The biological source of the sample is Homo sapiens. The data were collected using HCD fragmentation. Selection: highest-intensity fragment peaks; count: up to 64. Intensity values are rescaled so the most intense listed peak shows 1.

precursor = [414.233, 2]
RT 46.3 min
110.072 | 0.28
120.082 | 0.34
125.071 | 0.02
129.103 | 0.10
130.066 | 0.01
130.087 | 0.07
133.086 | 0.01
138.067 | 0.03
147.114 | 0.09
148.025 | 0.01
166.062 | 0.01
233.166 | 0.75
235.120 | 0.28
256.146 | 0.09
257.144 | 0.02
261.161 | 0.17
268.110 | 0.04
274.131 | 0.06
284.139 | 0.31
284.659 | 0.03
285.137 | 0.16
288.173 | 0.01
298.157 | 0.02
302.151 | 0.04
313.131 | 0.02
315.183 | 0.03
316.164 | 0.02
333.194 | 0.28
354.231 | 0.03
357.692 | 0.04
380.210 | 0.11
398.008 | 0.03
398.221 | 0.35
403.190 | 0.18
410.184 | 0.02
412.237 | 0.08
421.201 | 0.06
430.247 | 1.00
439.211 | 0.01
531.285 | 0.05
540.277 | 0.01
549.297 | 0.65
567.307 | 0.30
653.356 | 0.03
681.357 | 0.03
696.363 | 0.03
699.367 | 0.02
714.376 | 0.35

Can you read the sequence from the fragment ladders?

With a charge of 2+, the precursor at m/z 414.233 amounts to 826.451 Da as a neutral molecule.

y series, reading in from the C-terminus, initial value water plus a proton (19.018):
y1 147.114: +128.096 = K
y2 333.194: +186.080 = W
y3 430.247: +97.053 = P
y4 567.307: +137.060 = H
y5 714.376: +147.069 = F
Beyond the last y ion, up to the whole peptide (MH+): 113.08 = L/I

For the b series, read from the N-terminus and start from a proton (1.007):
b2 261.161: +260.154 = a gap consistent with F + L/I
b3 398.221: +137.060 = H
b5 681.357: +283.136 = a gap consistent with P + W
From the end of the b ladder to the whole peptide (MH+, less water): 128.09 = K

The peptide that matches is IFHPWK, with a calculated mass of 826.449 Da. The ladders do not distinguish L from I.

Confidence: 0.99
Fragment matches: y3 430.247, a2 233.166, y4-H2O 549.297, b3 398.221, y5 714.376, imm(F) 120.082, internal-PW 284.139, y4 567.307, internal-HP 235.120, y2 333.194, imm(H) 110.072, b2 261.161, internal-FH 285.137, b3-H2O 380.210, y1-H2O 129.103, internal-PW-CO 256.146, y1 147.114, y3-H2O 412.237, y1-NH3 130.087, internal-HPW 421.201, y5^2+ 357.692, b5 681.357, a5 653.356, y2-H2O 315.183, y2-NH3 316.164